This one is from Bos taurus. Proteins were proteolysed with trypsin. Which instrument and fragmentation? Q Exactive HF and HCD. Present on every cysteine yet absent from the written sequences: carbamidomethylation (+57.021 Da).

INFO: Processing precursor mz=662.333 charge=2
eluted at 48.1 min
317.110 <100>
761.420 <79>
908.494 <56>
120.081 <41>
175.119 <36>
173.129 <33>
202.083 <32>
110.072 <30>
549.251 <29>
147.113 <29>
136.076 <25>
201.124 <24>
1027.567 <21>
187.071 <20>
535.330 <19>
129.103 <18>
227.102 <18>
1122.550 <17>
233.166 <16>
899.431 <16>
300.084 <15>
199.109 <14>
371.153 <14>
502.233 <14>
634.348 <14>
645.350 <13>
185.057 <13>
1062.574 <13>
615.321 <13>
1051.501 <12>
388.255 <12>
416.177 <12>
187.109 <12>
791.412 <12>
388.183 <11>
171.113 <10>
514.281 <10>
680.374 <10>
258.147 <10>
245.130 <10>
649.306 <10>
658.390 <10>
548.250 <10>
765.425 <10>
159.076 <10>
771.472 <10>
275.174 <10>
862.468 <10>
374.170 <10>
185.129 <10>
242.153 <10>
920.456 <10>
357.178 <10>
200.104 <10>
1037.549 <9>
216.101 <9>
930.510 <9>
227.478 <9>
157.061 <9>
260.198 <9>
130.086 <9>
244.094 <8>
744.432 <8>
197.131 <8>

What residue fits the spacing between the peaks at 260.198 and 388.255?
Observed 128.057, residue mass 128.059, matched to glutamine (Q).

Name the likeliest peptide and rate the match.
SNDVFPEFQLK (very strong)

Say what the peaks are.
  317.110 b3+
  761.420 y6+
  908.494 y7+
  120.081 Imm-F
  202.083 b2+
  147.113 y1+
  535.330 y4+
  129.103 y1-H2O+
  300.084 b3-NH3+
  502.233 int(PEFQ)
  185.057 b2-NH3+
  388.255 y3+
  416.177 b4+
  388.183 a4+
  374.170 int(FPE)
  260.198 y2+
  130.086 y1-NH3+

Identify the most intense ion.
Ion: b3+. m/z: 317.110. Corresponds to the first 3 residues (SND), charge 1+.

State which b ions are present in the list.
b2, b3 and b4.

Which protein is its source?
Collagen alpha-3(VI) chain (COL6A3, E1BB91), residues 1480 to 1490.